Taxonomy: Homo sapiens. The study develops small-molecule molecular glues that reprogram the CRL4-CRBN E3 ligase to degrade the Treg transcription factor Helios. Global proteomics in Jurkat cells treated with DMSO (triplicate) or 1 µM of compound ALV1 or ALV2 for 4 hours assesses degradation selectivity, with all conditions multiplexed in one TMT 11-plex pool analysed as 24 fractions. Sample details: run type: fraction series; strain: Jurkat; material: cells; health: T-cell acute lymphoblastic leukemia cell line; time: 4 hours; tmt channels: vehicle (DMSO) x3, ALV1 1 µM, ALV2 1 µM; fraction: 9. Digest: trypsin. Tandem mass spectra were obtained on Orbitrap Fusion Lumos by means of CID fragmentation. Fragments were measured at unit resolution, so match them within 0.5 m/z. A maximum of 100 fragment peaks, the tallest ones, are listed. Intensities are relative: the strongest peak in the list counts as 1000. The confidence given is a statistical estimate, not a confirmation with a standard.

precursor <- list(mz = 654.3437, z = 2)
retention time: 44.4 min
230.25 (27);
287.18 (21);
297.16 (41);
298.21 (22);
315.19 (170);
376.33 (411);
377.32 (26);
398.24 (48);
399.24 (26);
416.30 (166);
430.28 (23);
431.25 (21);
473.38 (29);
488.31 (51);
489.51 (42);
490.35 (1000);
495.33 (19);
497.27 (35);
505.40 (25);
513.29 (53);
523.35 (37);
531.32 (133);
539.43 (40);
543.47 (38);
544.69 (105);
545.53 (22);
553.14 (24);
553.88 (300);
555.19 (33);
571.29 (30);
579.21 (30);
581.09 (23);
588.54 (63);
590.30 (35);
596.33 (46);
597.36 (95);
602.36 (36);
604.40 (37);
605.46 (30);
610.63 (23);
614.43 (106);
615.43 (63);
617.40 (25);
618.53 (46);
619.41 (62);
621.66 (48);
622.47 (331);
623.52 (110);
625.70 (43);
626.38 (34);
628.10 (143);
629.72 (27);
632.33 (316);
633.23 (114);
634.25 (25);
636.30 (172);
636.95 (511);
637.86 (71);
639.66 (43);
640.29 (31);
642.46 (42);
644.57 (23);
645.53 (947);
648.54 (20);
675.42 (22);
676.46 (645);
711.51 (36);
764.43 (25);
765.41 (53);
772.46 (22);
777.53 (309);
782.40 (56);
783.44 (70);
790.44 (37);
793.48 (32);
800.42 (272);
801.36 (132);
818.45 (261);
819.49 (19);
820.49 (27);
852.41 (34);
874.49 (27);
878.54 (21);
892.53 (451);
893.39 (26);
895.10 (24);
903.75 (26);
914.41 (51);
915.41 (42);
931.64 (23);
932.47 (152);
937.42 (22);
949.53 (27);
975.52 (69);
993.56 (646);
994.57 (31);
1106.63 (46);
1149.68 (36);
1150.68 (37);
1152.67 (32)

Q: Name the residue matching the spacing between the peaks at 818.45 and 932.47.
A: The gap amounts to 114.02; the matching residue is asparagine (N) at residue mass 114.04.

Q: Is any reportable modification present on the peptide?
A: Yes. Reportable: a TMT 6/10/11-plex tag on K9.

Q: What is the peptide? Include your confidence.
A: NSLTDTWNK[TMT6plex]
Conf.: 99%

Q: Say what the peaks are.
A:
ion	m/z
a3	287.18
b3-18	297.16
b3	315.19
y1	376.33
y1 iso1	377.32
b4-18	398.24
b4	416.30
y2-17	473.38
y2	490.35
b5-18	513.29
b5	531.32
y7^2	553.88
y8^2	597.36
b6-18	614.43
b6	632.33
b6 iso1	633.23
precursor-18^2	645.53
y3	676.46
y4	777.53
a7	790.44
b7-18	800.42
b7	818.45
b7 iso1	819.49
y5-18	874.49
y5	892.53
y5 iso1	893.39
b8-18	914.41
b8	932.47
y6-18	975.52
y6	993.56
y6 iso1	994.57
y7	1106.63

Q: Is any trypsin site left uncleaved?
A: No.

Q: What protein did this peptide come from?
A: Outer kinetochore KNL1 complex subunit KNL1 (KNL1, Q8NG31), residues 658 to 666.

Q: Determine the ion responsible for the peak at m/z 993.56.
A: The ion observed at m/z 993.56 is y6. It represents the last 6 residues (TDTWNK), charge 1+.